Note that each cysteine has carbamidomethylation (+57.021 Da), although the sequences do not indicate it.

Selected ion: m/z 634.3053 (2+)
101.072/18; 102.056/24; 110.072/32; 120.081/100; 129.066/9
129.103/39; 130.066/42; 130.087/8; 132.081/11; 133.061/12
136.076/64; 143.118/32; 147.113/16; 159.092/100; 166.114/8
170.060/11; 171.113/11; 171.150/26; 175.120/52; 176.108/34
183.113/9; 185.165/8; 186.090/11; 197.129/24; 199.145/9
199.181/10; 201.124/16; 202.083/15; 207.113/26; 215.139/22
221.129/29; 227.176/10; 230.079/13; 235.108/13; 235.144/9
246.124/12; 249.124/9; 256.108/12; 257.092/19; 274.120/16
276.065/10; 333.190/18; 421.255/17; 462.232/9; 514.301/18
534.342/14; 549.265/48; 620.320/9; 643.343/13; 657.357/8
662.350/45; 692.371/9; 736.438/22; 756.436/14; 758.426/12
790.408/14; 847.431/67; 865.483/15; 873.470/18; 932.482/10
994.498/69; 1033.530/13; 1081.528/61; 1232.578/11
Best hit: WSFGQLSEGTR, probability 99%
Mods: none
Chemical formula: C56H82N16O18
Theoretical neutral mass: 1266.5993 Da
From protein: Leucine-rich repeat protein (LRRP) (Tb05.3C6.260, Q582D8)
Protein positions: 120-130
Residues whose order the peaks leave open: G9-T10
Ions assigned:
101.072  imm(Q)
102.056  imm(E)
120.081  imm(F)
159.092  imm(W)
175.120  y1
183.113  internal LS-H2O
186.090  internal GQ
201.124  internal LS
207.113  internal SF-CO
235.108  internal SF
246.124  a2
256.108  b2-H2O
274.120  b2
333.190  y3
462.232  y4
549.265  y5
662.350  y6
790.408  y7
847.431  y8
994.498  y9
1081.528  y10

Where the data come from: Organism(s): Trypanosoma brucei. The study asks which proteins lie close to the flagellar tip protein CARP3, which is needed for social motility and tsetse fly salivary gland colonization in Trypanosoma brucei. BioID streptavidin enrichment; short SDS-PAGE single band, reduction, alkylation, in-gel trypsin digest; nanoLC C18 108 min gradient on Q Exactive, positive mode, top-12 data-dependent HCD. Sample conditions: material: cells; time: bloodstream form. Digestion enzyme: trypsin. Spectra from Q Exactive. Fragment m/z values are singly charged equivalents where a charge could be assigned, and as recorded otherwise.